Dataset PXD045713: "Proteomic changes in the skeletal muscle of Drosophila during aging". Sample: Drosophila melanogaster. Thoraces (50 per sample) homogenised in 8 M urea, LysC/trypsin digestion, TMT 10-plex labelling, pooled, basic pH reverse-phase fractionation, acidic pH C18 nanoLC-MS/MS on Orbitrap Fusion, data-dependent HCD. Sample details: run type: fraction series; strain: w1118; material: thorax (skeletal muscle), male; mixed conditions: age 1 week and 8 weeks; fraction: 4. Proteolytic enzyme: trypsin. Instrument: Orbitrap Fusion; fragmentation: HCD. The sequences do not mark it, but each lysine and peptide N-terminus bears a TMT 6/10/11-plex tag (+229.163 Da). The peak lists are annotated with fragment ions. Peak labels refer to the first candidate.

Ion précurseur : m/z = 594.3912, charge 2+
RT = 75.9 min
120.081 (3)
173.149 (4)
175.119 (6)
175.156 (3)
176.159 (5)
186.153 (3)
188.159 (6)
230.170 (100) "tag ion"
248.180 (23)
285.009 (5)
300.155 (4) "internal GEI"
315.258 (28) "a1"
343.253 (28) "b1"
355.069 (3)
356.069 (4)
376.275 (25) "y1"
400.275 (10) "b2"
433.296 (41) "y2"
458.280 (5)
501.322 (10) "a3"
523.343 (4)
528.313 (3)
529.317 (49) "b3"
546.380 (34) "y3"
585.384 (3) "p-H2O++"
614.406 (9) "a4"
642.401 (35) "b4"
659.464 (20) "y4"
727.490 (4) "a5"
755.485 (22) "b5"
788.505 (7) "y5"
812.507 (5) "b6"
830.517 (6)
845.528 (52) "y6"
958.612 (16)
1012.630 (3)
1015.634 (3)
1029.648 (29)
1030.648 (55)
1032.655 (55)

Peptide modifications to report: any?
No.

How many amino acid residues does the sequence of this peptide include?
7 residues in total.

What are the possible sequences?
IGEIIGK, confident

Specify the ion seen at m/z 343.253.
Peak m/z 343.253 -> b1: the first residue (I), charge 1+.

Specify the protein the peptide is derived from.
non-specific serine/threonine protein kinase (Tcs5, Q9VRJ6), residues 116 to 122.

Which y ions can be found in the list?
y1, y2, y3, y4, y5 and y6.